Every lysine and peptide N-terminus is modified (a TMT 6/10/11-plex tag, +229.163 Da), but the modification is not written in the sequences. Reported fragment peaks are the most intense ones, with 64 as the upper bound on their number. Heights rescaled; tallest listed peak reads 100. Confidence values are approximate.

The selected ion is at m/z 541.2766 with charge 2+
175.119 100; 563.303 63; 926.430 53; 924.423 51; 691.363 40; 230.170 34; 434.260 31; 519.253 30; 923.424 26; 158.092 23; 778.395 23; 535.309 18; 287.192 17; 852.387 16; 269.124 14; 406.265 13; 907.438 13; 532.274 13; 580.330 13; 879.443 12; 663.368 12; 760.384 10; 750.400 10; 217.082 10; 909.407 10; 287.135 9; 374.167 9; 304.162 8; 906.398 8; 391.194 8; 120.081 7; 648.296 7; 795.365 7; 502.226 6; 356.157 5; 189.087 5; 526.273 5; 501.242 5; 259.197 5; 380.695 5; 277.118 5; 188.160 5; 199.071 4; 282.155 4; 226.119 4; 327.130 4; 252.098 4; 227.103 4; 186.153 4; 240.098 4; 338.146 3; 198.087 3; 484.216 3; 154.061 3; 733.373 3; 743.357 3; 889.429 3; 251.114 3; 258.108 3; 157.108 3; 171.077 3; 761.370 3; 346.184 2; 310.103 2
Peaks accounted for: immonium F = 120.081 | y1-H2O = 157.108 | y1-NH3 = 158.092 | y1 = 175.119 | internal-SE-CO = 189.087 | internal-SE-H2O = 199.071 | internal-SE = 217.082 | tag ion = 230.170 | internal-EQ-H2O = 240.098 | internal-EQ = 258.108 | a1 = 259.197 | internal-FE = 277.118 | y2-NH3 = 287.135 | b1 = 287.192 | y2 = 304.162 | y3-NH3 = 374.167 | y3 = 391.194 | a2 = 406.265 | b2 = 434.260 | y4-H2O = 501.242 | y4-NH3 = 502.226 | y4 = 519.253 | precursor-H2O 2+ = 532.274 | a3 = 535.309 | b3 = 563.303 | y5 = 648.296 | a4 = 663.368 | b4 = 691.363 | a5 = 750.400 | b5-H2O = 760.384 | b5-NH3 = 761.370 | b5 = 778.395 | y6 = 795.365 | a6 = 879.443 | b6-H2O = 889.429 | b6 = 907.438
Putative peptide: GFEQSER [secure]
Molecular formula: C43[13C]4H73N12[15N]O16
Theoretical neutral mass: 1080.5403 Da
Share of listed intensity explained: 69%
Backbone bonds with an ion: 6 of 6
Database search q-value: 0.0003
Protein's organism: Drosophila melanogaster
Neutral mass: 1080.539 Da
Residues whose order the peaks leave open: none

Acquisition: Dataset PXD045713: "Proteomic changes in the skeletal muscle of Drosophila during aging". Sample source (organism): Drosophila melanogaster. The sample: run type: fraction series; strain: w1118; material: thorax (skeletal muscle), male; mixed conditions: age 1 week and 8 weeks; fraction: 4. Proteins were digested with trypsin. Instrument and fragmentation method: Orbitrap Fusion, HCD.